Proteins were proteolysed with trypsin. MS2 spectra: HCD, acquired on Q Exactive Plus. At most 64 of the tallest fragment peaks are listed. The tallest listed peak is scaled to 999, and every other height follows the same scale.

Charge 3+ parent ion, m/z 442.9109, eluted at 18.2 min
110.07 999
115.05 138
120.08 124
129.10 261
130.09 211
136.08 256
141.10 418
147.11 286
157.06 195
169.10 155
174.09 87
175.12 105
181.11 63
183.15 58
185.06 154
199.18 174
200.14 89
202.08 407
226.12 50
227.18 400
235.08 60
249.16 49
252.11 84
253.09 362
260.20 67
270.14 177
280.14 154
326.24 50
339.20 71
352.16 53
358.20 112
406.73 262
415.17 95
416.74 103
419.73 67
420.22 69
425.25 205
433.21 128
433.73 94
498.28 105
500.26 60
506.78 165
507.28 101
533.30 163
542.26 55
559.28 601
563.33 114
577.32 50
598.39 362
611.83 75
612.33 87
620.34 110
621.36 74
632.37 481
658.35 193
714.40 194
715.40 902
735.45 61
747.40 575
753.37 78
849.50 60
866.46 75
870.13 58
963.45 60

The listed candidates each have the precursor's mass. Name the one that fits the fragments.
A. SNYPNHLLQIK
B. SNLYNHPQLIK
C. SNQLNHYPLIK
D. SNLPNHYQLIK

B, peptide SNLYNHPQLIK. Per candidate, the matched b and y ions number 5 for A, 10 for B, 5 for C and 6 for D.

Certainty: 99%
Annotated peaks: immonium H 110.07, y1-H2O+ 129.10, y1-NH3+ 130.09, immonium Y 136.08, y1+ 147.11, a2+ 174.09, b2-NH3+ 185.06, b2+ 202.08, y2+ 260.20, internal-PQL 339.20, internal-YNH 415.17, y7-NH3++ 416.74, y7++ 425.25, y8-NH3++ 498.28, y8++ 506.78, y9++ 563.33, y5+ 598.39, y10-NH3++ 611.83, y10-NH3++ iso1 612.33, y10++ 620.34, y6+ 735.45, y7+ 849.50